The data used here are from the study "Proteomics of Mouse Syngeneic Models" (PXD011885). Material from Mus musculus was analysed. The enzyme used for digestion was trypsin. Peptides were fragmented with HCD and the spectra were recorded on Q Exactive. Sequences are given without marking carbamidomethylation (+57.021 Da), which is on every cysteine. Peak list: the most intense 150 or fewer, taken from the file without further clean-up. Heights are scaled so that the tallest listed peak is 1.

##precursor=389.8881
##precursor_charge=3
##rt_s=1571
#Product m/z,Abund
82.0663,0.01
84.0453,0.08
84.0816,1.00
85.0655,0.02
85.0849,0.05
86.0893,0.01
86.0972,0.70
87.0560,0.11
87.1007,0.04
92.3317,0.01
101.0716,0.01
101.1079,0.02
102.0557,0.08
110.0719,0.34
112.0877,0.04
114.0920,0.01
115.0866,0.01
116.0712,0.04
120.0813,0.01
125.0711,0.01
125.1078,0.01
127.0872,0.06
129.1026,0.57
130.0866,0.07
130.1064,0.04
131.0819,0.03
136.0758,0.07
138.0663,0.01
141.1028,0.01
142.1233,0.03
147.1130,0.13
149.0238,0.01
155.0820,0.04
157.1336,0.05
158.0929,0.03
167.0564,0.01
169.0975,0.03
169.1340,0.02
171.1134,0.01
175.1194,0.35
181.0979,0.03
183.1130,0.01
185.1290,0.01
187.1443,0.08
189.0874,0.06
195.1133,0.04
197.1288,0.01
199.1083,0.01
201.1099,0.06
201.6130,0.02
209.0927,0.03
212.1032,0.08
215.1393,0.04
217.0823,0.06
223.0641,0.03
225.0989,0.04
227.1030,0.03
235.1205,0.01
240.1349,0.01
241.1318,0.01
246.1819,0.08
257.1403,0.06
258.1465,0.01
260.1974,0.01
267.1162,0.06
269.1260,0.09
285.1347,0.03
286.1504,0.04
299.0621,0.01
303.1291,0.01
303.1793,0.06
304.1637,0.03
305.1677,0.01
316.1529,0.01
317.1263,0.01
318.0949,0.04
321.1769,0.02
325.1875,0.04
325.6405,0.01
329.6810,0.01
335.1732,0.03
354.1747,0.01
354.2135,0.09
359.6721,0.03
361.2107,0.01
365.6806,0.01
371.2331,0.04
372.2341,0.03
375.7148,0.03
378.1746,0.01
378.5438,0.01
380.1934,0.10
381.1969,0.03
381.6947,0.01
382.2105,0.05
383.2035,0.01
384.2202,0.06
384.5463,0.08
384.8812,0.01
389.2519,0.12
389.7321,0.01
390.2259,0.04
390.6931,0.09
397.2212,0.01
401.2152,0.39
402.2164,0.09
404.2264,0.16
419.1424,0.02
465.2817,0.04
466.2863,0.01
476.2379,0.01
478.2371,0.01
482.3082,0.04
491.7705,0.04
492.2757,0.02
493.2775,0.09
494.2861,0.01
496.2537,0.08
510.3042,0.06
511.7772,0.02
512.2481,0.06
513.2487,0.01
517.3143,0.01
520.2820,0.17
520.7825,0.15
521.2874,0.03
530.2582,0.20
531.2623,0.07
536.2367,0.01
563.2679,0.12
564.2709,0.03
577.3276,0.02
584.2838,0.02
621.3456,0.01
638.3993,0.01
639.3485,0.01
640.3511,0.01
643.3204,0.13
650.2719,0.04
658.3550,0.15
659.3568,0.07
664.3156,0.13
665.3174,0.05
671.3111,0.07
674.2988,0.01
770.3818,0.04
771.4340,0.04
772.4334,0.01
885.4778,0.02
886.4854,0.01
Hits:
- KGPNIKEPER (prob. 0.99)
Precursor error: +1.5 ppm; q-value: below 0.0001; Source protein: Cd155 (Pvr, Q91WP1); Protein positions: 84-93
Marked peaks:
mz,ion
84.0453,imm. E-H2O
84.0816,imm. K-NH3
85.0849,imm. K-NH3 M+1
86.0893,imm. K-NH3 M+2
86.0972,imm. L/I
87.0560,imm. N
87.1007,imm. L/I M+1
101.1079,a1
102.0557,imm. E
112.0877,imm. R-NH3
158.0929,y1-NH3
169.0975,b2-NH3
175.1194,y1
201.1099,y3^2
201.6130,y3^2 M+1
269.1260,int. GPN
286.1504,y2-H2O
304.1637,y2
305.1677,y2 M+1
325.1875,int. PNI
329.6810,y5^2
375.7148,b7-NH3^2
380.1934,b4-NH3
381.1969,b4-NH3 M+1
382.2105,int. GPNI
383.2035,y3-H2O
384.2202,b7^2
397.2212,b4
401.2152,y3
402.2164,y3 M+1
482.3082,a5
491.7705,y8^2
492.2757,y8^2 M+1
493.2775,b5-NH3
510.3042,b5
512.2481,y4-H2O
513.2487,y4-H2O M+1
520.2820,y9^2
520.7825,y9^2 M+1
521.2874,y9^2 M+2
530.2582,y4
531.2623,y4 M+1
638.3993,b6
658.3550,y5
659.3568,y5 M+1
771.4340,y6
772.4334,y6 M+1
885.4778,y7
886.4854,y7 M+1